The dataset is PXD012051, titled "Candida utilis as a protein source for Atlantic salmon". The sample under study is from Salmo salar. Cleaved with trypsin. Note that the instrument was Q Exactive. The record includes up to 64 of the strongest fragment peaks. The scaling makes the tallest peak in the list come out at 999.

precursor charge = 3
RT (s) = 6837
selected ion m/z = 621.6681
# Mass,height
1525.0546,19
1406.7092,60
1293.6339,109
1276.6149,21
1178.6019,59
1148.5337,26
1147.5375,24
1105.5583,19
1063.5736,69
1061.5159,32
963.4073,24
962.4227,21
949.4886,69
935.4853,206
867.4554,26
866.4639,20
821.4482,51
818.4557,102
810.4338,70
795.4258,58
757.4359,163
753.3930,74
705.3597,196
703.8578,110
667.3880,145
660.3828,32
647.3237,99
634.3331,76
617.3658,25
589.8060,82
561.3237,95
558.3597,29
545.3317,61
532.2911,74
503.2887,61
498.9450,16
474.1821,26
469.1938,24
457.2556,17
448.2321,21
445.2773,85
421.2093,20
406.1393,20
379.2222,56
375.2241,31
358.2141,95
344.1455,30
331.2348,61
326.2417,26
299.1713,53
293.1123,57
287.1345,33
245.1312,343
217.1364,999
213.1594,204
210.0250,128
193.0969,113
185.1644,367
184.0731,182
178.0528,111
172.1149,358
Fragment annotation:
- 331.2348: y3+
- 445.2773: y4+
- 558.3597: y5+
- 935.4853: y8+
- 1063.5736: y9+
- 532.2911: y9++
- 1178.6019: y10+
- 589.8060: y10++
- 1293.6339: y11+
- 647.3237: y11++
- 1406.7092: y12+
- 703.8578: y12++
- 753.3930: y13++
- 866.4639: y15++
- 245.1312: b2+
- 358.2141: b3+
- 1276.6149: y11-NH3+
- 667.3880: b6-H2O+
- 217.1364: a2+
- 185.1644: int. LV-CO
- 213.1594: int. LV
- 299.1713: int. LNA
- 326.2417: int. ILV
- 344.1455: int. IDD
- 474.1821: int. DDKD
First choice: MILVIDDKDDFLNALK
Confidence in the match: 99%
Formula: C84H139N19O26S
Calculated mass: 1861.9859 Da
Mass error: -1.9 ppm
Intensity explained: 59%
Backbone bonds with an ion: 11 of 15
Protein: Thioredoxin (THIO, B9EPZ9)
Location: 1-16
Precursor neutral mass: 1861.982 Da